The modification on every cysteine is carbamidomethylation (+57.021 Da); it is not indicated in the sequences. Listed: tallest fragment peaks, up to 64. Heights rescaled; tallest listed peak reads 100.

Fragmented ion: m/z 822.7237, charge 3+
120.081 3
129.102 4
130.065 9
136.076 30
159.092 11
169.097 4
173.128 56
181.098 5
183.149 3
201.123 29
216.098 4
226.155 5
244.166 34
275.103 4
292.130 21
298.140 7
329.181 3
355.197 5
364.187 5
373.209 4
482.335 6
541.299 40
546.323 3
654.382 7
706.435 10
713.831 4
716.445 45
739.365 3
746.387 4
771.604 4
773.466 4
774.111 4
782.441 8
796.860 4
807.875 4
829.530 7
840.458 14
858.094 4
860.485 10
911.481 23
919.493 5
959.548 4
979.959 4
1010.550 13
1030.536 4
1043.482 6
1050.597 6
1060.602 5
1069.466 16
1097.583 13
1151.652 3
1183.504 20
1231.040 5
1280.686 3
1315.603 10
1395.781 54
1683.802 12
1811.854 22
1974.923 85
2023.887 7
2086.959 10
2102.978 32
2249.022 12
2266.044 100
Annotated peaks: none made
Likeliest peptide: no peptide assigned
Measured neutral mass: 2465.149 Da

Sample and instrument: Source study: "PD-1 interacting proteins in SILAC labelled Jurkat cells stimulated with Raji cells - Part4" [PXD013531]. Species of origin: Homo sapiens. Experimental condition: strain: Jurkat T cells with heavy-labelled Raji B cells; material: PD-1-OST affinity-purified complexes from cell lysate; extract: Strep-Tactin affinity purification. Cleaved with trypsin. Measurements were performed with Orbitrap Fusion Lumos as the instrument. These are deconvoluted peaks, so an ion of higher charge, the precursor included, can appear at its 1+ m/z.